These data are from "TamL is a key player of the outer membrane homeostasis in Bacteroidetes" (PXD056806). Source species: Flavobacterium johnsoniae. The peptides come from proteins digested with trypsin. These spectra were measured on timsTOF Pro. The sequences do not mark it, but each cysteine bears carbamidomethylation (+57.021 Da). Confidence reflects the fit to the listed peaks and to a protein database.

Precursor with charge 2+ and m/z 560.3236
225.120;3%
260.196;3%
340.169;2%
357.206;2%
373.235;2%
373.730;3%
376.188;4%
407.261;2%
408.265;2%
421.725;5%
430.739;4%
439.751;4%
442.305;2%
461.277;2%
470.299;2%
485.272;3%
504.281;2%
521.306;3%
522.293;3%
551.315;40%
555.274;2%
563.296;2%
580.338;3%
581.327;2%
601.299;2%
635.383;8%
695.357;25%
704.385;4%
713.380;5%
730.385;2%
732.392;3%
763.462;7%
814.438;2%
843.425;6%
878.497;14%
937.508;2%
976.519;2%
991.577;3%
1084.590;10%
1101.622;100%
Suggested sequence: QIDKLDFIK
Match probability: 99%
Modifications: none
Elemental formula: C52H86N12O15
Precursor error: -0.8 ppm
Bond coverage: 7 of 8
Protein match: Porin (SAMN05444388_101124, A0A1M5FVJ1)
Protein's organism: Flavobacterium johnsoniae
Stretches of unproven order: I8-K9
What each peak is:
225.120;3% b2-NH3
260.196;3% y2
340.169;2% ?
357.206;2% ?
373.235;2% y6-H2O²⁺
373.730;3% y6-NH3²⁺
376.188;4% internal LDF
407.261;2% y3
408.265;2% ?
421.725;5% b7-H2O²⁺
430.739;4% y7-H2O²⁺
439.751;4% y7²⁺
442.305;2% ?
461.277;2% ?
470.299;2% internal IDKL
485.272;3% b4
504.281;2% y4-H2O
521.306;3% ?
522.293;3% y4
551.315;40% precursor-H2O²⁺
555.274;2% ?
563.296;2% ?
580.338;3% b5-H2O
581.327;2% b5-NH3
601.299;2% ?
635.383;8% y5
695.357;25% ?
704.385;4% ?
713.380;5% b6
730.385;2% ?
732.392;3% ?
763.462;7% y6
814.438;2% ?
843.425;6% b7-NH3
878.497;14% y7
937.508;2% ?
976.519;2% ?
991.577;3% y8
1084.590;10% ?
1101.622;100% ?